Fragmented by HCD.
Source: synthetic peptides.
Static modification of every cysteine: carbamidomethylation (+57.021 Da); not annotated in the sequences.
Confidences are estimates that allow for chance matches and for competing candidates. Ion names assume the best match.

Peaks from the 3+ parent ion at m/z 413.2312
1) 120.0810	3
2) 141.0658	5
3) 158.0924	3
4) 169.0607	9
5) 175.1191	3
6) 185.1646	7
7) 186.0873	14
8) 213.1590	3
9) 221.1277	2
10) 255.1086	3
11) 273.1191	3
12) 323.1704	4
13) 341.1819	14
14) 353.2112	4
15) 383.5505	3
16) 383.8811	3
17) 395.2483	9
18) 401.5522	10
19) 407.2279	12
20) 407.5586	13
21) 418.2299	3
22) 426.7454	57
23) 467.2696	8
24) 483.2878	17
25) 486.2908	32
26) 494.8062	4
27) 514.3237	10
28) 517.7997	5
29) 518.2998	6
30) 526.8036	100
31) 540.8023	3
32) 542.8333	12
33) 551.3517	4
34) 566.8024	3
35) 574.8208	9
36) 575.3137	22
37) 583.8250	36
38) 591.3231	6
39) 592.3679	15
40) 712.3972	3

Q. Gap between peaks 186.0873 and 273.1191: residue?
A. A difference of 87.0318 is observed; it matches serine (S), residue mass 87.0320.

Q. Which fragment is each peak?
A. 175.1191: y1, 353.2112: y5++, 426.7454: y6++, 483.2878: y7++, 526.8036: y8++, 583.8250: y9++, 186.0873: b2, 273.1191: b3, 418.2299: y6-NH3++, 517.7997: y8-H2O++, 574.8208: y9-H2O++, 575.3137: y9-NH3++, 169.0607: b2-NH3, 255.1086: b3-H2O, 158.0924: a2, 407.2279: precursor-H2O+++, 407.5586: precursor-NH3+++, 120.0810: immonium F, 518.2998: y8-H2O++ 13C

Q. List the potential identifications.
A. ANSIFRNFLR
Probability: 0.99

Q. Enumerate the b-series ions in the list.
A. b2 and b3.